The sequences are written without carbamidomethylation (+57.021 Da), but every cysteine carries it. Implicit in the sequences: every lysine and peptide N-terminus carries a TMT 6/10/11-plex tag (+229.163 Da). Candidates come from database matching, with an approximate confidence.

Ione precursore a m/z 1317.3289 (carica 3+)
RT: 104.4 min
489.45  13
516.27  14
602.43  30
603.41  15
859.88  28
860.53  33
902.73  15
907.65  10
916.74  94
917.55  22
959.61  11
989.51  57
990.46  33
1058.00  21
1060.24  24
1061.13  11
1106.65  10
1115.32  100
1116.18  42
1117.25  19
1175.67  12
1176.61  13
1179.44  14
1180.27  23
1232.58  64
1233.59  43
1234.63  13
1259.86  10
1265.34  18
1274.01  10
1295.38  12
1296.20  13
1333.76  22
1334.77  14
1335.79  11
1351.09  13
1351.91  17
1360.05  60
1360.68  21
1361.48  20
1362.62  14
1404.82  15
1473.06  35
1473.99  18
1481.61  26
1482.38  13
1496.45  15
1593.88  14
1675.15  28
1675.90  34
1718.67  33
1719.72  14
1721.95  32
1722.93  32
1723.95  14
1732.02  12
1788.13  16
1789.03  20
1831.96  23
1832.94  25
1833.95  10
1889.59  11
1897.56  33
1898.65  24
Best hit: AAGSPSSSDQDEKLPGQDESTAGTSEQNDILK (0.99)
Formula: C155[13C]12H272N41[15N]3O65; Calculated mass: 3948.9645 Da; Explained intensity: 58%; Backbone bonds with an ion: 15 of 31; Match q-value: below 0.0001; Order taken from the database: A1-S4, P5-D9, Q10-D11, P15-Q17, E19-T21, G23-T24, S25-E26, Q27-D29
Assignments: 1115.32 b(18)²⁺; 916.74 b(14)²⁺; 1232.58 b(11); 1360.05 y(21)²⁺; 989.51 b(9); 1233.59 b(11) isotope; 990.46 b(9) isotope; 1721.95 y(14); 1722.93 y(14) isotope; 602.43 y(3); 859.88 b(13)²⁺; 1675.15 b(29)²⁺; 1481.61 y(23)²⁺; 1832.94 b(14) isotope; 1060.24 y(18)²⁺; 1831.96 b(14); 1333.76 y(10); 1058.00 b(17)²⁺; 1788.13 b(31)²⁺; 1404.82 y(11); 1496.45 b(26)²⁺; 603.41 y(3) isotope; 516.27 b(4); 1334.77 y(10) isotope; 489.45 y(2); 1175.67 y(8); 1295.38 y(20)²⁺; 959.61 y(6); 1274.01 b(21)²⁺

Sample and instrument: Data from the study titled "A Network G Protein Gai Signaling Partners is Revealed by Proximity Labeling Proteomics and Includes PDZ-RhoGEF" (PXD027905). The biological source of the sample is Homo sapiens. Proteolytic enzyme: trypsin. The mass spectrometer used was Orbitrap Fusion, with CID as the fragmentation method. Fragment m/z values are accurate only to about 0.5.